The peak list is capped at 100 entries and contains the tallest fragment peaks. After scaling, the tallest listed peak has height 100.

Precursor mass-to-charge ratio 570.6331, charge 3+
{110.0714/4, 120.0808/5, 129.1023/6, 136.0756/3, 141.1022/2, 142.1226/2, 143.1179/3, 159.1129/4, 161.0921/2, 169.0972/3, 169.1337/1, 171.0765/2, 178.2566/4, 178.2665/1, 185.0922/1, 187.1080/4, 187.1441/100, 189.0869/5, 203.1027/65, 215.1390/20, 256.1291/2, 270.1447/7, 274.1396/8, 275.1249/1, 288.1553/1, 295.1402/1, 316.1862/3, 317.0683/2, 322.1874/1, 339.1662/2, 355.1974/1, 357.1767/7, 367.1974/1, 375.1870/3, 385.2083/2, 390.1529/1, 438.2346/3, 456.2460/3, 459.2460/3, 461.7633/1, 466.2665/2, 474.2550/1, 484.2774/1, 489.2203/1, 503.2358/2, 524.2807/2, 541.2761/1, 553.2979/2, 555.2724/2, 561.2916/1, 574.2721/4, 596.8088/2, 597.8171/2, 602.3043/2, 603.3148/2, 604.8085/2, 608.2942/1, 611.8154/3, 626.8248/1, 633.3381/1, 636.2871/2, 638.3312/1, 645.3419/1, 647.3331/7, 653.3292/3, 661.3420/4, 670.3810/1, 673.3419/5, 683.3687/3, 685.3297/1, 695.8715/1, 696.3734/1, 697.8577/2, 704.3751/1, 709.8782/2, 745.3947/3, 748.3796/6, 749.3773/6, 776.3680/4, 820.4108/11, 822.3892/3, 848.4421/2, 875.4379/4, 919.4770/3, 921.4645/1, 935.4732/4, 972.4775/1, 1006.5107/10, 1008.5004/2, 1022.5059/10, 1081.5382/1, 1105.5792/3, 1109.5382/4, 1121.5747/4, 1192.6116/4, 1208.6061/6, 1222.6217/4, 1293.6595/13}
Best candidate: TLTSVSVFVDHHLAPS, near certain
Formula: C77H120N20O24 | Calculated mass: 1708.8784 Da | Error: -0.6 ppm | Cleavages seen: 11 of 15 | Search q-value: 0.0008
Identified fragments:
y2	203.1027
y3	274.1396
y5	524.2807
y6	661.3420
y7	776.3680
y8	875.4379
y9	1022.5059
y10	1121.5747
y10++	561.2916
y11	1208.6061
y11++	604.8085
y13++	697.8577
y14++	748.3796
b2	215.1390
b3	316.1862
y2-H2O	185.0922
y3-H2O	256.1291
y12-H2O++	645.3419
b4-H2O	385.2083
b5-H2O	484.2774
b7-H2O	670.3810
b12-H2O++	653.3292
b13-H2O++	709.8782
b14-H2O++	745.3947
a2	187.1441
internal-AP-CO	141.1022
internal-SV-CO	159.1129
internal-TS-CO	161.0921
internal-AP	169.0972
internal-TS-H2O	171.0765
internal-SV	187.1080
internal-TS	189.0869
internal-TSV-H2O	270.1447
internal-HH	275.1249
internal-TSV	288.1553
internal-HLA	322.1874
internal-TSVS	375.1870
internal-DHH	390.1529
internal-HHLA	459.2460
internal-VDHH	489.2203
internal-DHHL	503.2358
immonium H	110.0714
immonium F	120.0808

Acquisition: The sample under study is from Homo sapiens. Sample details: material: brain tumor tissue; clinical group: medulloblastoma; extract: HLA class II immunoprecipitation (Tü39 and L243). No protease digestion was performed before the peptides were measured. Instrument and fragmentation method: Orbitrap Fusion Lumos, HCD.